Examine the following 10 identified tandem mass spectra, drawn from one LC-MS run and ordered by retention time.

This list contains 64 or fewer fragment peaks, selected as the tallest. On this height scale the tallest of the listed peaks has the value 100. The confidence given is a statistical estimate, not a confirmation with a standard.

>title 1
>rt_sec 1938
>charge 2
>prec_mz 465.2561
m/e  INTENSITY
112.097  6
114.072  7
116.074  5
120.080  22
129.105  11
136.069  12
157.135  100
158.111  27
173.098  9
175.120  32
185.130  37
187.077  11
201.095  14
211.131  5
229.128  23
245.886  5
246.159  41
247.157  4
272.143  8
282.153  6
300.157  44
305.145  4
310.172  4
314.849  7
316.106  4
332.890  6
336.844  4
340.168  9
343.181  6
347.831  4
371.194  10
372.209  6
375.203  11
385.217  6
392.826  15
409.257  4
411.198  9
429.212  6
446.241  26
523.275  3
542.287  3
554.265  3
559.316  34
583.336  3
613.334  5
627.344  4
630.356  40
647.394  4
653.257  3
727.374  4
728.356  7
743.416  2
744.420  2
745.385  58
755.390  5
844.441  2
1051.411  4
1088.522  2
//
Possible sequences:
1. AIDALAEAR: 99%
Modifications: none
Elemental formula: C39H68N12O14
Neutral mass: 928.498 Da
Peaks accounted for: 175.120 -> y1, 246.159 -> y2, 375.203 -> y3, 446.241 -> y4, 559.316 -> y5, 630.356 -> y6, 745.385 -> y7, 185.130 -> b2, 300.157 -> b3, 371.194 -> b4, 755.390 -> b8, 229.128 -> y2-NH3, 429.212 -> y4-NH3, 542.287 -> y5-NH3, 613.334 -> y6-NH3, 727.374 -> y7-H2O, 728.356 -> y7-NH3, 157.135 -> a2

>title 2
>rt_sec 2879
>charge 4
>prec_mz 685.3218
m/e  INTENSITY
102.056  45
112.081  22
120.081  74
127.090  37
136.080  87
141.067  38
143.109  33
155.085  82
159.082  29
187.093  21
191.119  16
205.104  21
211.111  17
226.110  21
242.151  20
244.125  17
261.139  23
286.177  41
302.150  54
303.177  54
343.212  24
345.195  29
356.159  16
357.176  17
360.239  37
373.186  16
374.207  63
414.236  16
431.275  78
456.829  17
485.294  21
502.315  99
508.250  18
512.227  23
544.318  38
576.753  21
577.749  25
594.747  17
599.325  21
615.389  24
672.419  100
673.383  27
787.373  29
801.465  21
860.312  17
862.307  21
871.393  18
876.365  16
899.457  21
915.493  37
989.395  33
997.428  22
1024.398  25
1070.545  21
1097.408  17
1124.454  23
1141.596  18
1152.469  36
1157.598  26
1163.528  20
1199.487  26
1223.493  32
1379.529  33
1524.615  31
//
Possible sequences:
1. GEPGFAYSDEERDEQLNEGLAAGRK: 90%
Modifications: none
Elemental formula: C115H176N34O44
Neutral mass: 2737.258 Da
Peaks accounted for: 360.239 -> y3, 431.275 -> y4, 502.315 -> y5, 615.389 -> y6, 672.419 -> y7, 801.465 -> y8, 915.493 -> y9, 343.212 -> y3-NH3, 485.294 -> y5-NH3, 899.457 -> y16-NH3²⁺, 242.151 -> int. GLA, 302.150 -> int. PGF, 357.176 -> int. LNE, 373.186 -> int. PGFA, 102.056 -> E immonium, 120.081 -> F immonium

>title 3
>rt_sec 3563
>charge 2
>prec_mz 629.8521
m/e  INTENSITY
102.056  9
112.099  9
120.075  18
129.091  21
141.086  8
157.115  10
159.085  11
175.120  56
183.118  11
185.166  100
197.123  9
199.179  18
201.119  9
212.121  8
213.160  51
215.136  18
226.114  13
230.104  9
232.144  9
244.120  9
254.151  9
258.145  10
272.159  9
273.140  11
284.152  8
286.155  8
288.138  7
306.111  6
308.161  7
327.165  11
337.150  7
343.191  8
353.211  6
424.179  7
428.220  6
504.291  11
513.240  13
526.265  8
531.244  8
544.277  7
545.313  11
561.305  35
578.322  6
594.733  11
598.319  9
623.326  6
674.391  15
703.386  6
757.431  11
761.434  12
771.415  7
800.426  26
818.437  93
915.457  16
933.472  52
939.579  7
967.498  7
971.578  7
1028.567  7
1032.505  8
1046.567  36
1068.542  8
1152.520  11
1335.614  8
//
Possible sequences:
1. VLIDGSLGTIDR: 99%
Modifications: none
Elemental formula: C54H95N15O19
Neutral mass: 1257.690 Da
Peaks accounted for: 175.120 -> y1, 504.291 -> y4, 561.305 -> y5, 674.391 -> y6, 761.434 -> y7, 818.437 -> y8, 933.472 -> y9, 1046.567 -> y10, 213.160 -> b2, 544.277 -> y5-NH3, 800.426 -> y8-H2O, 915.457 -> y9-H2O, 185.166 -> a2, 258.145 -> int. GSL

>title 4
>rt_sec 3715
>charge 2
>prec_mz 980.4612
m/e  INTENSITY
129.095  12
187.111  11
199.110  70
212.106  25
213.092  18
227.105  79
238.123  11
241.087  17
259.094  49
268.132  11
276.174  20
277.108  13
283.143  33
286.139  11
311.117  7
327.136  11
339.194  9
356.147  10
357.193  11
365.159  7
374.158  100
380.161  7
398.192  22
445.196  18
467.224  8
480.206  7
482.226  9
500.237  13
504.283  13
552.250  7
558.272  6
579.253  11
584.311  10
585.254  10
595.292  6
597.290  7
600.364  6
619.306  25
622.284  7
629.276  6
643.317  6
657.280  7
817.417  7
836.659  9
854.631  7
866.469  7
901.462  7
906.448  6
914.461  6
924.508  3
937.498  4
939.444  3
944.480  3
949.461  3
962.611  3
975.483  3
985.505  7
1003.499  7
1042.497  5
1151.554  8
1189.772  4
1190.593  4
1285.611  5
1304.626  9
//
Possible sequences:
1. FKLDDPTSVSVDPNAPEE: 99%
Modifications: none
Elemental formula: C85H130N20O33
Neutral mass: 1958.908 Da
Peaks accounted for: 277.108 -> y2, 374.158 -> y3, 445.196 -> y4, 276.174 -> b2, 504.283 -> b4, 619.306 -> b5, 817.417 -> b7, 1003.499 -> b9, 1304.626 -> b12, 259.094 -> y2-H2O, 356.147 -> y3-H2O, 985.505 -> b9-H2O, 268.132 -> int. PTS-H2O, 283.143 -> int. PNA, 286.139 -> int. PTS

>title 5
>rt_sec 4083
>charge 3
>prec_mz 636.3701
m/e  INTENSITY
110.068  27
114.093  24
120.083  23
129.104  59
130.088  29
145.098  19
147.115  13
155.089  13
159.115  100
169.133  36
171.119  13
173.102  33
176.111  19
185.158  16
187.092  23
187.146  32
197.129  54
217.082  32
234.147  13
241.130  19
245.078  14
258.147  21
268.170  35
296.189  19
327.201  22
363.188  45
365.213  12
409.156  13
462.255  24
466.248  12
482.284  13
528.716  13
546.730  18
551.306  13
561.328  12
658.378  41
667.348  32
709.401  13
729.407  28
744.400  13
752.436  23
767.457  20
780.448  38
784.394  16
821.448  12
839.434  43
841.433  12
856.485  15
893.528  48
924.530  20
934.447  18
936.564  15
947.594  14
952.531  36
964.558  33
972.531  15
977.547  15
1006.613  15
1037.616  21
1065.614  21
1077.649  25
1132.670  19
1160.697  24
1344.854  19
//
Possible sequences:
1. ATIANPRDIIIAPVVSEK: 99%
Modifications: none
Elemental formula: C85H147N23O26
Neutral mass: 1906.088 Da
Peaks accounted for: 147.115 -> y1, 363.188 -> y3, 462.255 -> y4, 561.328 -> y5, 658.378 -> y6, 729.407 -> y7, 365.213 -> y7²⁺, 839.434 -> b8, 952.531 -> b9, 1065.614 -> b10, 129.104 -> y1-H2O, 130.088 -> y1-NH3, 258.147 -> y2-H2O, 268.170 -> b3-H2O, 1160.697 -> b11-H2O, 145.098 -> a2, 924.530 -> a9, 1037.616 -> a10

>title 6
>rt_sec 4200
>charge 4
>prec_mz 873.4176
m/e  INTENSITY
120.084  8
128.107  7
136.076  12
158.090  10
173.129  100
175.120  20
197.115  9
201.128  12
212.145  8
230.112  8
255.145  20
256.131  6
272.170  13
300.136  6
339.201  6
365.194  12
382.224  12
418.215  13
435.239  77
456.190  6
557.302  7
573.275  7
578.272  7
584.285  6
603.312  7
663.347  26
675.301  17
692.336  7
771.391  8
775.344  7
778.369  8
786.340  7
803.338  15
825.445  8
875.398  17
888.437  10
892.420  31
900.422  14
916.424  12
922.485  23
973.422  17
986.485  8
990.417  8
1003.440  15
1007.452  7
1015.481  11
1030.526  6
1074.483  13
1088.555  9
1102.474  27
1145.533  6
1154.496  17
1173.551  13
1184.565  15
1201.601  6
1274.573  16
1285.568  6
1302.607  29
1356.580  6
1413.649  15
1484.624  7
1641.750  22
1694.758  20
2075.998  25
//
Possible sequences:
1. SISDNSRDQLGELPAGRPLQSDFDNDLDYPR: 99%
Modifications: none
Elemental formula: C147H228N44O55
Neutral mass: 3489.641 Da
Peaks accounted for: 175.120 -> y1, 272.170 -> y2, 435.239 -> y3, 663.347 -> y5, 778.369 -> y6, 892.420 -> y7, 1007.452 -> y8, 1154.496 -> y9, 1356.580 -> y11, 1484.624 -> y12, 1694.758 -> y14, 2075.998 -> y18, 875.398 -> b8, 1003.440 -> b9, 1173.551 -> b11, 1302.607 -> b12, 158.090 -> y1-NH3, 255.145 -> y2-NH3, 418.215 -> y3-NH3, 990.417 -> y8-NH3, 578.272 -> b11-H2O²⁺, 1285.568 -> b12-NH3, 173.129 -> a2, 339.201 -> int. PLQ, 382.224 -> int. PAGR, 136.076 -> Y immonium

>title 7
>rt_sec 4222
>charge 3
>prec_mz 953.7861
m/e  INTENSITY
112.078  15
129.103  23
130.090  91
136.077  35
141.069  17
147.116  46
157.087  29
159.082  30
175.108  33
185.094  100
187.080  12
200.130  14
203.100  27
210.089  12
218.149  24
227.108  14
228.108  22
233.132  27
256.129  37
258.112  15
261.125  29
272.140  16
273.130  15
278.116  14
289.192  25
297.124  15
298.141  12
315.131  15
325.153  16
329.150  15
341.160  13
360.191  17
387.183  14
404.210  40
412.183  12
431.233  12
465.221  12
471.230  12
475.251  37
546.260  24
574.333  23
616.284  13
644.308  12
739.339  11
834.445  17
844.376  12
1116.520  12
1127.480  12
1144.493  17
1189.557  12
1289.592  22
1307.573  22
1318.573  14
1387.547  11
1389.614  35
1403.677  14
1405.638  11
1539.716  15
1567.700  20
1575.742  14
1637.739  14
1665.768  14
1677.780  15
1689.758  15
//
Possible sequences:
1. TTASSSALYNWAEAREEASPYVADAAK: 90%
Modifications: none
Elemental formula: C124H187N33O45
Neutral mass: 2858.336 Da
Peaks accounted for: 218.149 -> y2, 289.192 -> y3, 404.210 -> y4, 475.251 -> y5, 834.445 -> y8, 1677.780 -> y16, 203.100 -> b2, 129.103 -> y1-H2O, 387.183 -> y4-NH3, 360.191 -> y7-H2O²⁺, 185.094 -> b2-H2O, 256.129 -> b3-H2O, 175.108 -> a2, 136.077 -> Y immonium

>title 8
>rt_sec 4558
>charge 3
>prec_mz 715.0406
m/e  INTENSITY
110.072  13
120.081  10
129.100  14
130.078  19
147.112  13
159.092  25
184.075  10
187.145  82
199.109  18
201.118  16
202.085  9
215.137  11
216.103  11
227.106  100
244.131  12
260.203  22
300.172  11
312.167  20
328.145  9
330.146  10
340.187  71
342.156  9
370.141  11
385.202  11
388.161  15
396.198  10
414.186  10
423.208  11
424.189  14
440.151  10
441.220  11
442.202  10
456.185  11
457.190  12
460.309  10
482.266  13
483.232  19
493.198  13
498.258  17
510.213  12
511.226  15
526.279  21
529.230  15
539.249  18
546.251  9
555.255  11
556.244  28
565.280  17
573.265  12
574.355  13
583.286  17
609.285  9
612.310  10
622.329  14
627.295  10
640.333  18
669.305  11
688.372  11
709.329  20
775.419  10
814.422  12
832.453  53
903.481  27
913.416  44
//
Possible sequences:
1. TLPELWGGSADLAGSNNTVIK: 90%
Modifications: none
Elemental formula: C94H151N25O32
Neutral mass: 2142.100 Da
Peaks accounted for: 147.112 -> y1, 460.309 -> y4, 574.355 -> y5, 775.419 -> y7, 832.453 -> y8, 903.481 -> y9, 215.137 -> b2, 129.100 -> y1-H2O, 814.422 -> y8-H2O, 187.145 -> a2, 388.161 -> int. WGGS, 583.286 -> int. PELWG, 159.092 -> W immonium

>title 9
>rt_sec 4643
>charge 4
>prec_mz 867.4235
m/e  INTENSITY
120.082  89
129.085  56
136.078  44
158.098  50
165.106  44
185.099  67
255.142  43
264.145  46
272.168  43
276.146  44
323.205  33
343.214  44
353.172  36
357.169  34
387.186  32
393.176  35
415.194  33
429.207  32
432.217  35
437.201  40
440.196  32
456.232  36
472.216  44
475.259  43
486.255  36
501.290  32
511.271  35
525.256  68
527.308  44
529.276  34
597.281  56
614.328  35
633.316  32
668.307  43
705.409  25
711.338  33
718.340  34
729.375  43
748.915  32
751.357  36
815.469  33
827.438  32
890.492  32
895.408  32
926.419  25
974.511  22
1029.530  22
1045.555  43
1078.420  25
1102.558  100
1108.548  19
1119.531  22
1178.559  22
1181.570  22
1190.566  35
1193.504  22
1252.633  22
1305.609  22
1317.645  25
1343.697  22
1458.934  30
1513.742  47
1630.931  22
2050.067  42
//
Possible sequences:
1. TAFQPTFSPETQTELSQTELQGAFVNSPSAPR: 90%
Modifications: none
Elemental formula: C152H232N40O53
Neutral mass: 3465.665 Da
Peaks accounted for: 272.168 -> y2, 343.214 -> y3, 614.328 -> y6, 827.438 -> y8, 974.511 -> y9, 1045.555 -> y10, 1102.558 -> y11, 1343.697 -> y13, 255.142 -> y2-NH3, 711.338 -> y7-NH3, 120.082 -> F immonium

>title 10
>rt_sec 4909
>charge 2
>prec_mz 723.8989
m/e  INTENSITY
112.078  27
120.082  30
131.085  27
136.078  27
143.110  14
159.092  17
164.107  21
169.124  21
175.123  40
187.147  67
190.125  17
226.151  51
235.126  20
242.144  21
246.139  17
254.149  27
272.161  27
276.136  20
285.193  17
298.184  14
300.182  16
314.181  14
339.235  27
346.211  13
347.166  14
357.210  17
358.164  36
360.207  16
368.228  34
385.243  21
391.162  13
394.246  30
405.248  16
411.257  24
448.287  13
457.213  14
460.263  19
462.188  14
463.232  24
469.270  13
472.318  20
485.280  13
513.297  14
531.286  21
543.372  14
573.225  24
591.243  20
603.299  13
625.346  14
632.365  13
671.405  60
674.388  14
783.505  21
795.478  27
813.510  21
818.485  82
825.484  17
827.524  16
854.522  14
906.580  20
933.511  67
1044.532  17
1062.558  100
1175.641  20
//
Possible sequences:
1. LGTIEDFQALLAR: 99%
Modifications: none
Elemental formula: C65H107N17O20
Neutral mass: 1445.783 Da
Peaks accounted for: 472.318 -> y4, 818.485 -> y7, 933.511 -> y8, 1062.558 -> y9, 1175.641 -> y10, 272.161 -> b3, 385.243 -> b4, 1044.532 -> y9-H2O, 254.149 -> b3-H2O, 391.162 -> int. DFQ, 120.082 -> F immonium

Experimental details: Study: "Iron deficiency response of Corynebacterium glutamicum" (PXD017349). The sample was prepared from Corynebacterium glutamicum ATCC 13032. The study examines how the soil bacterium Corynebacterium glutamicum adjusts its proteome to iron limitation during growth in glucose minimal medium. Wild-type cells were grown with regular (36 µM) or low (1 µM) iron in biological triplicates, with technical replicates, and harvested in late exponential phase. They were analysed by shotgun nanoLC-MS/MS and SWATH-MS quantification. Experimental condition: strain: ATCC 13032; genotype: wild type; material: cells; medium: glucose minimal medium; time: late exponential phase; treatment: regular iron; dose: 36 µM iron. The peptides come from proteins digested with trypsin. Mass spectrometer used: TripleTOF 6600.